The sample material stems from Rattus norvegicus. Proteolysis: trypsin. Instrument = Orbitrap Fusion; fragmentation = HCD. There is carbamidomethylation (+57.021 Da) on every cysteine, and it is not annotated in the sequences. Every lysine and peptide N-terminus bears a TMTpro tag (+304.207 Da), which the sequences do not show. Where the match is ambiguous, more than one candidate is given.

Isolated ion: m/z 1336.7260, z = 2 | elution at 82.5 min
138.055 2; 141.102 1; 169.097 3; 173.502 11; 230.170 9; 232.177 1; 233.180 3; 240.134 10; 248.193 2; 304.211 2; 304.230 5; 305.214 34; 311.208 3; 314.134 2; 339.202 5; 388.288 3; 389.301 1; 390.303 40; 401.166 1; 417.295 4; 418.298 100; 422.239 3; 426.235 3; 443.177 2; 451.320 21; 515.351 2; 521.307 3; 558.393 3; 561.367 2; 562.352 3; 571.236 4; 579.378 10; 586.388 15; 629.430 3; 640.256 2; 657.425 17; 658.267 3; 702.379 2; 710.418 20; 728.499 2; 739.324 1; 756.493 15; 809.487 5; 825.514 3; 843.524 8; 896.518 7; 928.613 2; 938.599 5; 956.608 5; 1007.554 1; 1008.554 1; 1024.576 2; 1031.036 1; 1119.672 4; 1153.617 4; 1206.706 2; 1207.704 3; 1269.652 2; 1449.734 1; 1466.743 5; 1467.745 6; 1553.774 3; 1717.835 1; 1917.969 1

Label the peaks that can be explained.
141.102: int(PA-CO) | 169.097: int(PA) | 240.134: int(PAA) | 305.214: whole tag | 314.134: int(PTD) | 339.202: int(PAAV) | 390.303: a1 | 401.166: int(SPTD) | 418.298: b1 | 426.235: int(PAAVS) | 443.177: int(PTDE) | 451.320: y1 | 515.351: b2 | 558.393: a3 | 561.367: y2-H2O | 562.352: y2-NH3 | 571.236: int(PTDEQ) | 579.378: y2 | 586.388: b3 | 629.430: a4 | 657.425: b4 | 658.267: int(PTDEQS) | 710.418: y3 | 728.499: a5 | 756.493: b5 | 809.487: y4 | 825.514: b6-H2O | 843.524: b6 | 896.518: y5 | 928.613: a7 | 938.599: b7-H2O | 956.608: b7 | 1007.554: y6-NH3 | 1008.554: y6-NH3 isotope | 1024.576: y6 | 1119.672: b8 | 1153.617: y7 | 1206.706: b9 | 1207.704: b9 isotope | 1466.743: y10 | 1467.745: y10 isotope | 1553.774: y11

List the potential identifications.
LPAAVSLYSPTDEQSVMQK
Chance of being right: 99%

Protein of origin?
Protein piccolo (Pclo, Q9JKS6), residues 1833 to 1851.

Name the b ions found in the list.
b1, b2, b3, b4, b5, b6, b7, b8 and b9.

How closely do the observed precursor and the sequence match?
-0.5 ppm, based on a calculated m/z of 1336.7267.

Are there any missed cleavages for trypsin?
No.